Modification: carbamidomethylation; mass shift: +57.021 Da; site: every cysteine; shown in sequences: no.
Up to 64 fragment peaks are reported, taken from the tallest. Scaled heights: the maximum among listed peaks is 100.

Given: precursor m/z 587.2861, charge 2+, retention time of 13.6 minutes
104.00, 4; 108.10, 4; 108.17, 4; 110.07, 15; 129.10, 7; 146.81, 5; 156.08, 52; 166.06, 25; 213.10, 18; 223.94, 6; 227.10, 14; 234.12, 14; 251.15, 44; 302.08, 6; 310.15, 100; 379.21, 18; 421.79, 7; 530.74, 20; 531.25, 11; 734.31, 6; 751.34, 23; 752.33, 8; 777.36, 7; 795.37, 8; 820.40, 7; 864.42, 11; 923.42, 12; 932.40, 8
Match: IHQEGDALPGH, 99%
Mods: none; Molecular formula: C50H76N16O17; Error: +0.2 ppm; Matched intensity: 72%; From protein: Lysine-rich nucleolar protein 1 (KNOP1, Q1ED39); Protein positions: 218-228; Peptide ends: one end was not made by the enzyme
Identified fragments:
* 110.07 = imm(H)
* 156.08 = y1
* 213.10 = y2
* 251.15 = b2
* 310.15 = y3
* 379.21 = b3
* 530.74 = y10(2+)
* 734.31 = b7-17
* 751.34 = b7
* 777.36 = y8-18
* 795.37 = y8
* 864.42 = b8
* 923.42 = y9

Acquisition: The sample originates from Homo sapiens. The sample: strain: HepG2; material: cell lysate; extract: biotinylated RNA probe streptavidin pull-down; fraction: gel band 05. Proteolysis was carried out with trypsin. Acquired on Orbitrap Fusion Lumos.